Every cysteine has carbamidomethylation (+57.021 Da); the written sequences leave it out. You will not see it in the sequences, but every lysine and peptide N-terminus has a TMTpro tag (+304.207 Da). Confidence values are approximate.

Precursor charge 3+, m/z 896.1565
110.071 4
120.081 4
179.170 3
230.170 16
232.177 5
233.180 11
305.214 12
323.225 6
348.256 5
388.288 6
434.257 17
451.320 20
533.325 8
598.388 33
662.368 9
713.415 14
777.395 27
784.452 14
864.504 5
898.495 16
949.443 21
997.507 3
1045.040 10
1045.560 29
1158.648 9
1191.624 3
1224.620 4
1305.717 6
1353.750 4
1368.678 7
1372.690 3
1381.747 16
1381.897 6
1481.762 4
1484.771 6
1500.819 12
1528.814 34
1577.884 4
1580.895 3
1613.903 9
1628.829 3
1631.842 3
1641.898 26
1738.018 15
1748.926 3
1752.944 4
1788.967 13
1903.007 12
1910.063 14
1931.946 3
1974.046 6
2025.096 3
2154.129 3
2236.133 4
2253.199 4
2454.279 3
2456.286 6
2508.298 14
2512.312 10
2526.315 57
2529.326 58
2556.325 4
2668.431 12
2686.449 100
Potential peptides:
- EVEDGDKFIFNADFK, 99%
Mods: only the fixed ones
Chemical formula: C105[13C]21H191N21[15N]6O36
Explained intensity: 65%
Backbone bonds with an ion: 13 of 14
Taxon: Rattus norvegicus
Neutral mass: 2685.448 Da
Order taken from the database: G5-D6
Fragment matches:
120.081: immonium F
305.214: tag ion
434.257: b1
451.320: y1
533.325: b2
598.388: y2
662.368: b3
713.415: y3
777.395: b4
784.452: y4
898.495: y5
949.443: b6
1045.040: b13++
1045.560: y6
1158.648: y7
1305.717: y8
1353.750: a7
1381.747: b7
1500.819: a8
1528.814: b8
1613.903: a9
1641.898: b9
1738.018: y9
1788.967: b10
1903.007: b11
1910.063: y11
1974.046: b12
2025.096: y12
2154.129: y13
2236.133: b14
2253.199: y14
2686.449: parent

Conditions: Species: Rattus norvegicus. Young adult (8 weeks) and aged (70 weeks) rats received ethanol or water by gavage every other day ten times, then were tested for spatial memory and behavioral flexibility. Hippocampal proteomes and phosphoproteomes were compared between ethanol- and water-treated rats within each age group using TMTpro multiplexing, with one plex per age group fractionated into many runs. The sample: material: hippocampus; time: aged (70 weeks old at start); tmt mix: ethanol gavage and water gavage rats; fraction: 24. Enzyme used for proteolysis: trypsin. Instrument used: Q Exactive HF.